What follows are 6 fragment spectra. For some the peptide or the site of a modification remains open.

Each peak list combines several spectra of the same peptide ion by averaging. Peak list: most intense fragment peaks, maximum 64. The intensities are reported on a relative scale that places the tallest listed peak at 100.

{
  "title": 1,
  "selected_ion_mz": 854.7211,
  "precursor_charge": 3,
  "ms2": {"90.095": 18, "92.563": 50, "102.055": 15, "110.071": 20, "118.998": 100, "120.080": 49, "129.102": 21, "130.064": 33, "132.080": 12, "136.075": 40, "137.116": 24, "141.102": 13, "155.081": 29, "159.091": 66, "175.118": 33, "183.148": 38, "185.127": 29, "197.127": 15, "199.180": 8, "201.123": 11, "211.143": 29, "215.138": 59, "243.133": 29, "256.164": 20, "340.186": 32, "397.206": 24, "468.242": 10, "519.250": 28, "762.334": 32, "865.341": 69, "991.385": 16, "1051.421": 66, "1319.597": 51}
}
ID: EILSDEPGMSPLEIWCNESQER
Confidence: probable
Modifications: none
Backbone bonds with an ion: 6 of 21
From protein: Phosphoribosylformylglycinamidine synthase (purL, P15254)
Species: Escherichia coli
Explained peaks:
102.055: a(1)
159.091: imm W
175.118: y(1)
215.138: a(2)
243.133: b(2)
340.186: internal PLE
519.250: y(4)
762.334: y(6)
865.341: y(7)
1051.421: y(8)

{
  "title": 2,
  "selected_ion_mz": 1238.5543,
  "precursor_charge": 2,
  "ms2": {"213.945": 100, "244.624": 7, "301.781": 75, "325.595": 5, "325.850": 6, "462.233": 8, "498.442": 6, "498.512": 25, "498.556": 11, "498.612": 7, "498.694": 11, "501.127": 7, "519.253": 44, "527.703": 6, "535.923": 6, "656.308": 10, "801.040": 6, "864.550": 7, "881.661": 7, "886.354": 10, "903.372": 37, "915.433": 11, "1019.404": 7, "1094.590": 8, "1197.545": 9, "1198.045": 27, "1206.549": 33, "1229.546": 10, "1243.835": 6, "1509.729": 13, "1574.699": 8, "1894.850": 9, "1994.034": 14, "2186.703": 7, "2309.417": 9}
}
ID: EMEQAGLRPSLM(+15.99)VDC(+57.02)SHGNSNK
Confidence: uncertain
Explained peaks:
462.233: y(4)
519.253: y(5)
656.308: y(6)
886.354: y(8)-NH3
903.372: y(8)
915.433: b(8)
1206.549: p-CH4SO++
1229.546: p-H2O++
1509.729: b(14)-CH4SO

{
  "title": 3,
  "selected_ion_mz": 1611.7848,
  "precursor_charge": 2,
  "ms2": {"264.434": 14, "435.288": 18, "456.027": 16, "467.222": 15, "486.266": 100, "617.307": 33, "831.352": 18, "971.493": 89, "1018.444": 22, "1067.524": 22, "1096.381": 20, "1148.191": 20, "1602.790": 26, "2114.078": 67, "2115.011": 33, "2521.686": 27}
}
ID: ELSAEGFN(+0.98)FIGTGVSGGEEGALKGPSIMPGGQK
Confidence: uncertain
Explained peaks:
486.266: y(5)
617.307: y(6)
831.352: b(8)-H2O
971.493: y(10)
1602.790: p-H2O++
2114.078: y(23)

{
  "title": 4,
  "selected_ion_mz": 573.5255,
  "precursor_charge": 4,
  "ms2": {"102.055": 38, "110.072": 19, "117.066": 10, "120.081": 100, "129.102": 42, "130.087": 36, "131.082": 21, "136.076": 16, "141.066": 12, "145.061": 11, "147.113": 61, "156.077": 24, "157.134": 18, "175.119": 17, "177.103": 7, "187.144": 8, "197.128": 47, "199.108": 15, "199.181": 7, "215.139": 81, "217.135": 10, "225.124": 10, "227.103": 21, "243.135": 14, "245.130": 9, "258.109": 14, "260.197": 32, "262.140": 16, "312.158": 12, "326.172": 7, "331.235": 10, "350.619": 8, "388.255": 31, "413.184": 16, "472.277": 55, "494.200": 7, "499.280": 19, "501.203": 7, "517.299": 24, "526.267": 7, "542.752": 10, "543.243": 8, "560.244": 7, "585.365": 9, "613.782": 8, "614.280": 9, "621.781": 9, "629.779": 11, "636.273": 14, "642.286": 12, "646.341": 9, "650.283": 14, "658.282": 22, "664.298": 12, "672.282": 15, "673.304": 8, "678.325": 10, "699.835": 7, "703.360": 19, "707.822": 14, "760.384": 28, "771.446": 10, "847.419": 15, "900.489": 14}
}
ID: ELSAEGFNFIGTGVSGGEEGALK plus a sodium ion in place of a proton (+21.982 Da), site not determined
Confidence: probable
From protein: 6-phosphogluconate dehydrogenase, decarboxylating (gnd, P00350)
Species: Escherichia coli
Explained peaks:
102.055: a(1)
117.066: internal SG-CO
120.081: imm F
129.102: y(1)-H2O
130.087: y(1)-NH3
145.061: internal SG
147.113: y(1)
215.139: a(2)
225.124: b(2)-H2O
243.135: b(2)
258.109: internal EGA
260.197: y(2)
312.158: b(3)-H2O
331.235: y(3)
388.255: y(4)
517.299: y(5)
646.341: y(6)
703.360: y(7)
760.384: y(8)
847.419: y(9)

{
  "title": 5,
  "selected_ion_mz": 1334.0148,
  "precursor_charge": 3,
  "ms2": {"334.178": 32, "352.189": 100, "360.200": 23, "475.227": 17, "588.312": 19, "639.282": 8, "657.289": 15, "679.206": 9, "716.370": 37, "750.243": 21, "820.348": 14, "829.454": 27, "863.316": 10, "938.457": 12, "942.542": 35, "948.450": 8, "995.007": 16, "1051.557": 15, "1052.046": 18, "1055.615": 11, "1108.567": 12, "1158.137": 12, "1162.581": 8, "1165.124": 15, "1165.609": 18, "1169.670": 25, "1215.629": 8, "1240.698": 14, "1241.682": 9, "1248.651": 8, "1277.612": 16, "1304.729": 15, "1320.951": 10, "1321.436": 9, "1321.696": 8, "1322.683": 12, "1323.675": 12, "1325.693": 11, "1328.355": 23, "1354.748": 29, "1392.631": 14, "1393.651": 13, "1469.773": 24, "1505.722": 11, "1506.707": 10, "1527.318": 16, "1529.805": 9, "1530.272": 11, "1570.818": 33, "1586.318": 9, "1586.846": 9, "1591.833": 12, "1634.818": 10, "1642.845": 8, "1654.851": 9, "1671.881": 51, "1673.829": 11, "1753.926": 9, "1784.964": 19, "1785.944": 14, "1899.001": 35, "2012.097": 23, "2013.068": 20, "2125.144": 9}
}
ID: DYSQYYRTIEELQN(+0.98)KILTATVDNANILLQIDNAR
Confidence: probable
Modifications: deamidation on N14
Backbone bonds with an ion: 12 of 33
Explained peaks:
360.200: y(3)
475.227: y(4)
588.312: y(5)
716.370: y(6)
829.454: y(7)
942.542: y(8)
1055.615: y(9)
1169.670: y(10)
1240.698: y(11)
1241.682: y(11) M+1
1323.675: b(22)++
1328.355: p-NH3+++
1354.748: y(12)
1469.773: y(13)
1586.318: b(27)++
1642.845: b(28)++
1753.926: y(30)++

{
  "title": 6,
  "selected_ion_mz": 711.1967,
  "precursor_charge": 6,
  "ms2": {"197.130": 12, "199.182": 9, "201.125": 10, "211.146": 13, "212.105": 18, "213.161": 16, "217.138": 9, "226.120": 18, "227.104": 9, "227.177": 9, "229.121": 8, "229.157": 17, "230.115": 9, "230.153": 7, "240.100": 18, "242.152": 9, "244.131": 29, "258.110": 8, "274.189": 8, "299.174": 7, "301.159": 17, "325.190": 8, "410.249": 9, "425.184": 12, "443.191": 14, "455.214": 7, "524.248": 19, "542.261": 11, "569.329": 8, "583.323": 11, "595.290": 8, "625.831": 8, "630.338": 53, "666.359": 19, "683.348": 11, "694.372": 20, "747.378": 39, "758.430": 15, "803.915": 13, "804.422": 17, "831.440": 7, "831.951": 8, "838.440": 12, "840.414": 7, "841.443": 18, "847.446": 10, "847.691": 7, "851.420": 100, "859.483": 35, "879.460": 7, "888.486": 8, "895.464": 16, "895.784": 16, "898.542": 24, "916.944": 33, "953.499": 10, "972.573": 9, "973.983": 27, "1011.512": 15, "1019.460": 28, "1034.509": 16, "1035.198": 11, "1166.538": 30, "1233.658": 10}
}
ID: E(-18.01)QANVALM(+15.99)FLTGRDN(+0.98)EVDKILGLEIGADDYITKPFNPR
Confidence: probable
Modifications: cyclisation to pyroglutamate on E1, oxidation on M8 and deamidation on N15
Backbone bonds with an ion: 13 of 37
From protein: Aerobic respiration control protein ArcA (arcA, P0A9Q1)
Species: Escherichia coli
Explained peaks:
212.105: a(2)
240.100: b(2)
242.152: internal IGA
425.184: b(4)
524.248: b(5)
595.290: b(6)
625.831: y(10)++
630.338: y(5)
683.348: y(11)++
747.378: y(13)++
758.430: y(6)
803.915: y(14)++
804.422: y(14)++ M+1
859.483: y(7)
953.499: y(17)++
972.573: y(8)
1233.658: y(10)-NH3

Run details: Organism of origin: Escherichia coli. Spectra were acquired by HCD fragmentation.